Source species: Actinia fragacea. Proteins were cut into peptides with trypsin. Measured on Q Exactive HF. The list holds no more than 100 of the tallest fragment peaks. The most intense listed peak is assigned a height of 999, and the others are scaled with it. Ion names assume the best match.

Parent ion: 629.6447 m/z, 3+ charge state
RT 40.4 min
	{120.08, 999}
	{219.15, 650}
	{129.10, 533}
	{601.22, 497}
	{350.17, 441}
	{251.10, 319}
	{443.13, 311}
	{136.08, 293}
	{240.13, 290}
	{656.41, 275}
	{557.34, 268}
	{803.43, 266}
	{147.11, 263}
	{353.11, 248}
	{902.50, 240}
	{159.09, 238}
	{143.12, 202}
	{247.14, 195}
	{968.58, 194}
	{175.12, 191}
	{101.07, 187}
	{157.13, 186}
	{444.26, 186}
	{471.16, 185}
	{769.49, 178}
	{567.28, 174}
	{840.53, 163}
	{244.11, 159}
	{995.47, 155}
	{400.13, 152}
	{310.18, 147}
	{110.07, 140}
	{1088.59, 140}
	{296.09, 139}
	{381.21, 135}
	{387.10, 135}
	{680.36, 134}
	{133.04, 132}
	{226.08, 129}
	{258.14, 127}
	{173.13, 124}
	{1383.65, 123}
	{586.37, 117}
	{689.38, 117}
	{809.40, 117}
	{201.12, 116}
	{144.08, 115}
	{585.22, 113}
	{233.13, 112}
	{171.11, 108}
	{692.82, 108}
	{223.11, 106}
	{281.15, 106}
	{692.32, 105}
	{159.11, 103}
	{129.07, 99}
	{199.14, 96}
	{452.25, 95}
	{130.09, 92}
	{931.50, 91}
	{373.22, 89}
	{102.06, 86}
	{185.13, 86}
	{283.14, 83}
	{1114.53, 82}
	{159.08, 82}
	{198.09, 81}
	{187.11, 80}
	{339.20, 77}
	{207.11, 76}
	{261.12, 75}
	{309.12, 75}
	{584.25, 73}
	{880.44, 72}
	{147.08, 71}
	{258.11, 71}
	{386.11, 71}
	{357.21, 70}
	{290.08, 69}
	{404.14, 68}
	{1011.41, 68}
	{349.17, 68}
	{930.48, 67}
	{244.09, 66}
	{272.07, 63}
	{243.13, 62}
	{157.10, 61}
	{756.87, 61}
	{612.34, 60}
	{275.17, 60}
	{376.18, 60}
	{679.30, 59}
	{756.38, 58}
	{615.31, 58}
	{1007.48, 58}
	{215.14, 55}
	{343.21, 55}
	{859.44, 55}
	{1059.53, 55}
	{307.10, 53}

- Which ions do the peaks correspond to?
  101.07 immonium Q
102.06 immonium E
120.08 immonium F
129.10 y1-18
130.09 y1-17
136.08 immonium Y
147.08 y2-17(2+)
147.11 y1
219.15 a2
247.14 b2
258.11 DAA internal
310.18 y2
339.20 VEK-18 internal
357.21 VEK internal
376.18 b3
381.21 y3
452.25 y4
567.28 y5
680.36 y6
692.32 y12(2+)
692.82 y12(2+) 13C
756.38 y13(2+)
756.87 y13(2+) 13C
809.40 y7
880.44 y8
995.47 y9
1007.48 b8
1383.65 y12

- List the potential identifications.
  FVEKPYQDAEIDAAYK
Confidence: 99%

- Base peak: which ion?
  m/z 120.08 is immonium F: the immonium ion of phenylalanine.

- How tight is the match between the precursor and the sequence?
  We calculate m/z 629.6439, so the error is +1.3 ppm.

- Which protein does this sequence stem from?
  Uncharacterized protein LOC116297595 (LOC116297595, A0A6P8I2H0, Actinia tenebrosa), residues 333 to 348.